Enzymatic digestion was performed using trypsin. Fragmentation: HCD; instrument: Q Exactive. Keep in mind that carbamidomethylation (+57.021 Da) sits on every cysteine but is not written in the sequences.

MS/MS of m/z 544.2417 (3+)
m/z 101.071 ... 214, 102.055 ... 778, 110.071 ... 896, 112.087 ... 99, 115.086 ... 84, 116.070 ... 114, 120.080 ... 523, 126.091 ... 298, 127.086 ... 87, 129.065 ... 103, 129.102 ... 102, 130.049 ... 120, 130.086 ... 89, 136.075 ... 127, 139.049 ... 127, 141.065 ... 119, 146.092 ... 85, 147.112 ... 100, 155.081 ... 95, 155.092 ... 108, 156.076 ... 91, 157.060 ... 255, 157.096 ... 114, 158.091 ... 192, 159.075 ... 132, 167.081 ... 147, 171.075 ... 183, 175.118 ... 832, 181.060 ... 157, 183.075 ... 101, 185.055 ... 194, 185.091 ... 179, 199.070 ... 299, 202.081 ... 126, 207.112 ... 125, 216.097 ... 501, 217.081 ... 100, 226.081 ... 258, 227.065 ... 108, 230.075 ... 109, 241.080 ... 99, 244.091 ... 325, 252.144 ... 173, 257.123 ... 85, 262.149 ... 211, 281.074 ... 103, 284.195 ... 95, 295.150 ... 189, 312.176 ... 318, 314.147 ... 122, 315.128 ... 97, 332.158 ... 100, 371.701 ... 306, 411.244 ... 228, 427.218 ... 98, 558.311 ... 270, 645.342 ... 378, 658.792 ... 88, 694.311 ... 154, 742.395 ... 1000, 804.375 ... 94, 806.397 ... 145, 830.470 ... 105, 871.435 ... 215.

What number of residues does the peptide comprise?
Length: 14 residues.

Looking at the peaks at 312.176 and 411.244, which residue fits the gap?
The match is valine (V): gap 99.068, residue mass 99.068.

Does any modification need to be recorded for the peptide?
No modification to report.

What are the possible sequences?
NEADNSEEPSFVHR
Conf.: high, 99%
Not ruled out: none in contention

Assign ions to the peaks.
y6 (742.40) | imm(H) (110.07) | y1 (175.12) | imm(E) (102.06) | imm(F) (120.08) | a2 (216.10) | y5 (645.34) | b2 (244.09) | y2 (312.18) | y6++ (371.70) | int(SE-H2O) (199.07) | y4 (558.31) | b2-H2O (226.08) | y3 (411.24) | y7 (871.44) | y1-NH3 (158.09) | y2-NH3 (295.15) | int(PS) (185.09) | y12++ (694.31) | int(PS-H2O) (167.08) | int(NS) (202.08) | int(PSF-H2O) (314.15) | int(PS-CO) (157.10) | int(DN) (230.08) | b2-NH3 (227.07) | int(PSF) (332.16) | int(SE) (217.08) | imm(R-NH3) (112.09) | y7-H2O++ (427.22) | b3 (315.13) | y11++ (658.79)